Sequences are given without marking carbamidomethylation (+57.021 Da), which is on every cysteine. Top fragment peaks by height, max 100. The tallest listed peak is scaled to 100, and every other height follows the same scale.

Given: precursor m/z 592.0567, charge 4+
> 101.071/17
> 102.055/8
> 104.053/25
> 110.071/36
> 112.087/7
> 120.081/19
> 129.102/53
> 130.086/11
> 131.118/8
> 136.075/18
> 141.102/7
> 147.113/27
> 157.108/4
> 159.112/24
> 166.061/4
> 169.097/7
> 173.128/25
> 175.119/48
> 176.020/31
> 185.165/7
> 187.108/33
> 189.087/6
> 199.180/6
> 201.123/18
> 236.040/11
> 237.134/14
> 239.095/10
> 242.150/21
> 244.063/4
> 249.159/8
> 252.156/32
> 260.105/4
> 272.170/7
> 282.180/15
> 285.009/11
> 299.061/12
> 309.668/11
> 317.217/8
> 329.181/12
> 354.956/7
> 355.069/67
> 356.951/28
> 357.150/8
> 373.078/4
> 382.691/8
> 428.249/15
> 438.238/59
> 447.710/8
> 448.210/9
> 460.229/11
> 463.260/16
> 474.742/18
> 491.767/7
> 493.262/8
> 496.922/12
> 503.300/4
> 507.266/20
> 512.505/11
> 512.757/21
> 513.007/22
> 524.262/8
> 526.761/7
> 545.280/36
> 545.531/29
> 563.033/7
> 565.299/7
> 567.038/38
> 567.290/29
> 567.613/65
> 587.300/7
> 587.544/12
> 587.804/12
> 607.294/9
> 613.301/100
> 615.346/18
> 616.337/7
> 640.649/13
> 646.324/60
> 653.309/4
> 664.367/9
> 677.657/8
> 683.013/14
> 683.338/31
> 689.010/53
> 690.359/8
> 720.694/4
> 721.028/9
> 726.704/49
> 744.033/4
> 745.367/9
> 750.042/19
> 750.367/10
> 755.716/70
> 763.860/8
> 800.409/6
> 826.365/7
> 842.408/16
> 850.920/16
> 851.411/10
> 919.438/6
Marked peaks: [(175.119, "y1+"), (503.300, "y4+"), (252.156, "y4++"), (309.668, "y5++"), (438.238, "y7++"), (524.262, "y9++"), (496.922, "y13+++"), (850.920, "y15++"), (567.613, "y15+++"), (613.301, "y16+++"), (646.324, "y17+++"), (689.010, "y18+++"), (726.704, "y19+++"), (545.280, "y19++++"), (755.716, "y20+++"), (567.038, "y20++++"), (187.108, "b2+"), (428.249, "b4+"), (745.367, "b14++"), (157.108, "y1-H2O+"), (842.408, "y15-NH3++"), (169.097, "b2-H2O+"), (282.180, "b3-H2O+"), (800.409, "b15-H2O++"), (159.112, "a2+"), (587.300, "precursor-H2O++++"), (587.544, "precursor-NH3++++"), (173.128, "int(SL-CO)"), (201.123, "int(SL)"), (237.134, "int(VH)"), (242.150, "int(LQ)"), (329.181, "int(SLQ)"), (101.071, "immonium Q"), (102.055, "immonium E"), (110.071, "immonium H"), (112.087, "immonium R-NH3"), (545.531, "y19++++ M+1"), (567.290, "y20++++ M+1")]
Proposed sequence: VSLQVHPDRVGEGDKEDATRR at M+1 (confidence 90%)
Elemental formula: C97H162N34O35
Matched intensity: 56%
Cleavages seen: 12 of 20
Protein match: DnaJ homolog subfamily C member 9 (DNAJC9, Q8WXX5)
Protein positions: 38-58
Organism: Homo sapiens

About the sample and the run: The biological material was derived from Homo sapiens. The sample: strain: primary erythroid progenitor (CFU-E) cells; material: whole cell lysate; clinical group: healthy donor; treatment: unstimulated, growth factor deprived; method: label-free LC-MS/MS, Q Exactive. enzyme=trypsin. Fragmentation technique: HCD.